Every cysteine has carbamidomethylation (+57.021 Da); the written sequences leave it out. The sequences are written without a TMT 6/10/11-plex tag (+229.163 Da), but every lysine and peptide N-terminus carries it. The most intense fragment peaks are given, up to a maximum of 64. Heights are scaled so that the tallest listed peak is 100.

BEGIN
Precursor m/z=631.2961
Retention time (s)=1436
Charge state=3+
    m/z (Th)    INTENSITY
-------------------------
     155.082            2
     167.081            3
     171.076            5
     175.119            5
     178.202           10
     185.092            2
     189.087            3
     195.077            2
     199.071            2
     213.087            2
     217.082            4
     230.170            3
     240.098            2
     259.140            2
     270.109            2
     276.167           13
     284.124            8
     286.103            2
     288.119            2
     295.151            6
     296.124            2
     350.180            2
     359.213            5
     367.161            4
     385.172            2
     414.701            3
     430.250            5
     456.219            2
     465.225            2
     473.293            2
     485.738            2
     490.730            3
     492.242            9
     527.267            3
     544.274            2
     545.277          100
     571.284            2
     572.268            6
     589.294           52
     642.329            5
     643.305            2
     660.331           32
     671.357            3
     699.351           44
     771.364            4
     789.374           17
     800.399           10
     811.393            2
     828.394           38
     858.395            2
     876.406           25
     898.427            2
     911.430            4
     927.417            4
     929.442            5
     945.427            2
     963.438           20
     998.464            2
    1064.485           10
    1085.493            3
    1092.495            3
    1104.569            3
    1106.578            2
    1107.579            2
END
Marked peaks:
175.119 → y1
276.167 → y2
492.242 → y4
589.294 → y5
295.151 → y5++
660.331 → y6
789.374 → y7
876.406 → y8
963.438 → y9
1064.485 → y10
359.213 → b1
430.250 → b2
545.277 → b3
642.329 → b4
699.351 → b5
828.394 → b6
929.442 → b7
259.140 → y2-NH3
571.284 → y5-H2O
572.268 → y5-NH3
643.305 → y6-NH3
771.364 → y7-H2O
858.395 → y8-H2O
945.427 → y9-H2O
527.267 → b3-H2O
911.430 → b7-H2O
998.464 → b8-H2O
1085.493 → b9-H2O
671.357 → a5
800.399 → a6
155.082 → int PG
167.081 → int PS-H2O
171.076 → int TS-H2O
185.092 → int PS
189.087 → int TS
199.071 → int SE-H2O
213.087 → int DP
217.082 → int SE
270.109 → int DPG
284.124 → int ADP
288.119 → int GET
385.172 → int PGET
230.170 → cleaved tag
Peptide call: EADPGETSSEAPSETR
Conf.: very strong
Calculated monoisotopic mass: 1890.8646 Da; Explained intensity: 89%; Bond coverage: 14 of 15; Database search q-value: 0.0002; Measured neutral mass: 1890.866 Da

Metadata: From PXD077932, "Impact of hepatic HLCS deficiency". Sample organism: Mus musculus. Sample conditions: run type: fraction series; material: liver; genotype: Hlcs floxed; time: 24 h fasted; tmt mix: eGFP-injected control and iCre-injected Hlcs liver knockout; fraction: 6. The protein sample was treated with trypsin for digestion. The instrument in this experiment was Orbitrap Fusion Lumos; ions were fragmented by HCD.